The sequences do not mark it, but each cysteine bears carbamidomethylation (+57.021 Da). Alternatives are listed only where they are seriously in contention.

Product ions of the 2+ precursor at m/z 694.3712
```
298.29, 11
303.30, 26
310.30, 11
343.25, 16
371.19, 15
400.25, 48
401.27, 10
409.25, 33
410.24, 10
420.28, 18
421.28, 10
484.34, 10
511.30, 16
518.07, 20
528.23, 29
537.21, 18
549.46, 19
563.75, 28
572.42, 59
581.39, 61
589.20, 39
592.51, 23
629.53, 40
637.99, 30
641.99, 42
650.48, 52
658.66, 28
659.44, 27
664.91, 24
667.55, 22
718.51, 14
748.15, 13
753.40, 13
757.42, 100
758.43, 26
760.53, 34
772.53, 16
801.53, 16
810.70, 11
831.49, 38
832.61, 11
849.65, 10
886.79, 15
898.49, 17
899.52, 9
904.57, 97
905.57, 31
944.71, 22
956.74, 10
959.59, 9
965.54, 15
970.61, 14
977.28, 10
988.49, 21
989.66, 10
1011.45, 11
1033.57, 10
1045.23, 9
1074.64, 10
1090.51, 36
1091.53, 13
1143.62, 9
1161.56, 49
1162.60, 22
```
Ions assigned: [(343.25, "y3 +PAR"), (400.25, "y4 +G"), (528.23, "y5 +Q"), (629.53, "y6 +T"), (757.42, "y8 +AG"), (904.57, "y9 +F"), (1033.57, "y10 +E"), (1090.51, "y11 +G"), (1161.56, "y12 +A"), (581.39, "y12^2+"), (637.99, "y13^2+ +I"), (298.29, "b3 +LIA"), (484.34, "b5 +GE"), (988.49, "b10"), (511.30, "y5-NH3"), (1143.62, "y12-H2O"), (970.61, "b10-H2O"), (401.27, "y4 isotope"), (758.43, "y8 isotope"), (905.57, "y9 isotope"), (989.66, "b10 isotope"), (1091.53, "y11 isotope"), (1162.60, "y12 isotope")]
Best candidate: LIAGEFAGTQGPAR
Estimated confidence: 0.99
Explained intensity: 46%
Bond coverage: 10 of 13
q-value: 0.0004
Observed mass: 1386.728 Da

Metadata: Digestion was done with trypsin. Acquisition was done on LTQ Orbitrap Velos. Fragment tolerance: 0.5 m/z.